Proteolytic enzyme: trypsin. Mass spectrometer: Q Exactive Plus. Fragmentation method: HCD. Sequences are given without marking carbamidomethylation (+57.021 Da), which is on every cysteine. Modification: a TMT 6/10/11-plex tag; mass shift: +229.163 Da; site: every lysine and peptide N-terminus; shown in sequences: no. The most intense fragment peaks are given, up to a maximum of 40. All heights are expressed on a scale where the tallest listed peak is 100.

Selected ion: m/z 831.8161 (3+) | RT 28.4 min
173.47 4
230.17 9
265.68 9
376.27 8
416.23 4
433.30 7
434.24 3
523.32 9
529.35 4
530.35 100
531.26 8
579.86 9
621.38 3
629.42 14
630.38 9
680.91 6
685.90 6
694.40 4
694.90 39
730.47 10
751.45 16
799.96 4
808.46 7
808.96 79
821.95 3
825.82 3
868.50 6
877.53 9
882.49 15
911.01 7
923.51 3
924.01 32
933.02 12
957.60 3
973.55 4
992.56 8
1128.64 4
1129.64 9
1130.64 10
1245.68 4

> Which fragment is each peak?
376.27	y1
433.30	y2
530.35	y3
265.68	y3++
629.42	y4
730.47	y5
877.53	y6
992.56	y7
523.32	b5++
579.86	b6++
630.38	b7++
694.90	b8++
751.45	b9++
808.96	b10++
882.49	b11++
933.02	b12++
621.38	b7-H2O++
685.90	b8-H2O++
799.96	b10-H2O++
924.01	b12-H2O++
973.55	b13-H2O++
825.82	precursor-H2O+++
230.17	cleaved tag

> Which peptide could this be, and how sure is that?
LKSEELTELDFTVPGK
Confidence: 99%

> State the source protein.
Uncharacterized protein (CTHT_0063190, G0SEB8, Chaetomium thermophilum), residues 280 to 295.

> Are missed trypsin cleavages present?
missed=1; after K2.

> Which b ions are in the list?
b5, b6, b7, b8, b9, b10, b11 and b12.